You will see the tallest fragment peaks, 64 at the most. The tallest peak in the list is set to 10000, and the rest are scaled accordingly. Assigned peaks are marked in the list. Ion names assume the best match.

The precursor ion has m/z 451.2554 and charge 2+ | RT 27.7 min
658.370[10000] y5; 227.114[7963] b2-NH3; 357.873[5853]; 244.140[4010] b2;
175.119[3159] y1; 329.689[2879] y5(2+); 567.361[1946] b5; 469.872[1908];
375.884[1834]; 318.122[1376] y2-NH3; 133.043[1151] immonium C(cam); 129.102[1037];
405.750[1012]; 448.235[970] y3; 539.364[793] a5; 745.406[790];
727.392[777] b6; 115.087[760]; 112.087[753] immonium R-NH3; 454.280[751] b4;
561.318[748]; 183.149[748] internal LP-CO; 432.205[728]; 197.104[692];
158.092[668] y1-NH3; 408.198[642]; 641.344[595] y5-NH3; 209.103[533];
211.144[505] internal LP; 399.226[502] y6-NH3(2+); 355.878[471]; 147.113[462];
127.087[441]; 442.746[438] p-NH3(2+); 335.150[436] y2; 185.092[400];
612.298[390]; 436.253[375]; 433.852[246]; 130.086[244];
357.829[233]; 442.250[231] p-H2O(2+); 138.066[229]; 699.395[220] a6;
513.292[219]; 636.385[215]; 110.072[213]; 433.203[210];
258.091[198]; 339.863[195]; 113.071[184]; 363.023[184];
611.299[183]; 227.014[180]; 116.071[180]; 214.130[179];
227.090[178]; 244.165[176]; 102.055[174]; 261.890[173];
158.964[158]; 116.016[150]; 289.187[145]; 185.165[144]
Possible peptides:
  SRLPLC[Carbamidomethyl]R - 65%
  SRPLLC[Carbamidomethyl]R - 20%
Neutral mass: 900.496 Da

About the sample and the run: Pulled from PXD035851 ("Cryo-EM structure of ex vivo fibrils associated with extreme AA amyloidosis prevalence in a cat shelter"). Sample source (organism): Felis catus. Digestion of the proteins employed trypsin. Acquired on Q Exactive with HCD.